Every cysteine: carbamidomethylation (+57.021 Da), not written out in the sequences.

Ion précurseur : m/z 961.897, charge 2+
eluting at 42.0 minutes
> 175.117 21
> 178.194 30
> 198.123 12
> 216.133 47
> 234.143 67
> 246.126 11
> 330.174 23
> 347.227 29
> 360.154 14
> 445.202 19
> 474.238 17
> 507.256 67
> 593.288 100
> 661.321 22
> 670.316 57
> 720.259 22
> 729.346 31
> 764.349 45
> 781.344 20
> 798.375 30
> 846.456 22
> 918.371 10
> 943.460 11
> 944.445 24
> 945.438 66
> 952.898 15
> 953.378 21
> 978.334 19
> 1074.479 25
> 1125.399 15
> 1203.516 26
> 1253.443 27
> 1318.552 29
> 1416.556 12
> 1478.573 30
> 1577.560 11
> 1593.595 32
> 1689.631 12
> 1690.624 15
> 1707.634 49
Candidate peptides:
* SKNDCDEEFQYCLSK: 99%
Mods: only the fixed ones
Formula: C79H119N21O31S2
Matched intensity: 68%
Source protein: Group XIIA secretory phospholipase A2 (PLA2G12A, Q9BZM1)
Protein positions: 120-134
Organism: Homo sapiens
Neutral mass: 1921.779 Da
Identified fragments:
198.123  b2-H2O
216.133  b2
234.143  y2
330.174  b3
347.227  y3
445.202  b4
507.256  y4
670.316  y5
720.259  b6
781.344  y6-NH3
798.375  y6
918.371  y14²⁺
945.438  y7
952.898  precursor-H2O²⁺
953.378  precursor-NH3²⁺
978.334  b8
1074.479  y8
1125.399  b9
1203.516  y9
1253.443  b10
1318.552  y10
1478.573  y11
1593.595  y12
1689.631  b13
1690.624  y13-NH3
1707.634  y13

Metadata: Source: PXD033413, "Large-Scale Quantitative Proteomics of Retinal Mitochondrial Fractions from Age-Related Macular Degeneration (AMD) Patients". organism=Homo sapiens. Sample details: material: retinal pigment epithelium, organelle-enriched fraction; clinical group: no AMD (Minnesota Grading System stage 1). The protease here was trypsin. Data were collected on Orbitrap Fusion Lumos.